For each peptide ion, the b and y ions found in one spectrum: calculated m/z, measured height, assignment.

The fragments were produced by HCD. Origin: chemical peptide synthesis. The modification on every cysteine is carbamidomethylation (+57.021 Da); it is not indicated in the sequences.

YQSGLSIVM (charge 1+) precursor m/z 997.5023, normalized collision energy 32
249.127 16 y2
292.129 100 b2
379.161 20 b3
436.183 16 b4
549.267 16 b5
636.299 17 b6
749.383 6 b7
848.451 3 b8

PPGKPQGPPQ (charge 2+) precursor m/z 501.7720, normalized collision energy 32
147.076 32 y1
195.113 11 b2
244.129 100 y2
252.134 10 b3
331.685 7 b7^2
341.182 58 y3
398.203 15 y4
428.737 21 b9^2
453.246 80 y9^2
477.282 12 b5
605.341 15 b6
662.362 39 b7
751.410 10 y7
759.415 21 b8
808.431 26 y8
905.484 90 y9

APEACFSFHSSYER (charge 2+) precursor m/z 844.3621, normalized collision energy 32
169.097 39 b2
175.119 29 y1
298.140 91 b3
304.162 7 y2
369.177 27 b4
467.225 9 y3
506.728 5 y8^2
529.208 12 b5
554.257 24 y4
580.262 8 y9^2
641.289 67 y5
660.277 22 y10^2
676.276 6 b6
695.796 51 y11^2
760.317 21 y12^2
763.308 4 b7
778.348 76 y6
808.844 100 y13^2
910.376 3 b8
925.416 46 y7
1012.448 93 y8
1047.435 7 b9
1134.467 4 b10
1159.517 79 y9
1319.547 69 y10
1390.584 55 y11
1513.605 3 b13
1519.627 39 y12

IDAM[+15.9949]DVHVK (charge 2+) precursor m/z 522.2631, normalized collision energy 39
147.113 41 y1
229.118 89 b2
246.181 39 y2
300.155 18 b3
372.689 13 y6^2
383.240 100 y3
408.208 9 y7^2
447.191 3 b4
482.309 60 y4
597.336 52 y5
744.371 23 y6
798.345 4 b7
815.408 32 y7
930.435 50 y8

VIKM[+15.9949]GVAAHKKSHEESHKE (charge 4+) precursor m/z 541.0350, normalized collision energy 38
148.060 80 y1
213.160 40 b2
276.155 100 y2
413.214 32 y3
448.199 14 y7^2
459.229 28 y11^3
500.246 35 y4
558.617 37 y15^3
607.628 47 y16^3
619.810 43 y10^2
650.327 76 y17^3
688.339 45 y11^2
723.858 31 y12^2
758.332 38 y6
759.376 71 y13^2
837.421 71 y15^2
895.390 23 y7
910.939 19 y16^2
982.422 34 y8
1110.517 30 y9

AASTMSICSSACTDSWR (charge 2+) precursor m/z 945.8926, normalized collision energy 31
143.081 8 b2
175.119 6 y1
230.114 3 b3
331.161 2 b4
448.230 19 y3
462.202 4 b5
549.234 2 b6
563.257 3 y4
664.305 8 y5
824.336 15 y6
895.373 13 y7
982.405 22 y8
1069.437 43 y9
1229.467 100 y10
1342.551 26 y11
1429.583 57 y12
1560.624 14 y13
1661.672 2 y14

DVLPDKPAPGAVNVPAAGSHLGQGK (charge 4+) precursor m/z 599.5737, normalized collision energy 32
147.113 3 y1
204.134 4 y2
215.103 61 b2
328.187 8 b3
332.193 1 y3
341.517 4 y11^3
389.214 9 y4
392.209 2 y8^2
427.728 8 y9^2
463.246 6 y10^2
502.298 7 y5
511.773 100 y11^2
520.615 6 y17^3
531.285 4 b11^2
561.307 7 y12^2
580.819 1 b12^2
618.328 2 y13^2
619.343 1 y20^3
639.357 6 y6
667.862 2 y14^2
668.361 1 b6
690.036 5 y22^3
726.389 3 y7
731.892 1 y16^2
765.414 1 b7
780.418 10 y17^2
783.411 14 y8
836.451 3 b8
854.448 17 y9
864.463 8 y19^2
925.485 13 y10
947.495 17 b20^2
990.525 1 b10
1022.538 79 y11
1061.563 6 b11
1121.606 2 y12
1160.631 2 b12
1235.649 2 y13

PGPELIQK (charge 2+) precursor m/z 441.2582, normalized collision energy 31
147.113 67 y1
155.081 53 b2
275.171 23 y2
364.221 59 y6^2
381.177 24 b4
388.255 17 y3
392.732 6 y7^2
494.261 48 b5
501.340 23 y4
607.345 21 b6
630.382 14 y5
727.435 47 y6
784.456 100 y7

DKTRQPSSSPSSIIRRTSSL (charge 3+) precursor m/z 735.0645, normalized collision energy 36
132.102 8 y1
244.129 17 b2
494.246 8 b9^2
501.278 25 b4
563.315 17 y5
608.854 8 y11^2
629.337 25 b5
686.347 8 b13^2
739.402 8 y14^2
787.928 100 y15^2
851.958 42 y16^2
987.485 17 b9

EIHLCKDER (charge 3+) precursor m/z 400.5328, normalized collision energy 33
175.119 47 y1
243.134 4 b2
274.145 4 y4^2
304.162 100 y2
354.161 21 y5^2
380.193 8 b3
410.703 14 y6^2
419.188 45 y3
479.232 26 y7^2
493.277 2 b4
547.283 16 y4
707.314 29 y5
820.398 16 y6

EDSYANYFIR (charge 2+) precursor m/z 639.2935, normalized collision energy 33
175.119 33 y1
245.077 25 b2
288.203 18 y2
332.109 12 b3
435.271 36 y3
598.335 33 y4
712.378 67 y5
783.415 100 y6
946.478 22 y7
1033.510 27 y8
1148.537 4 y9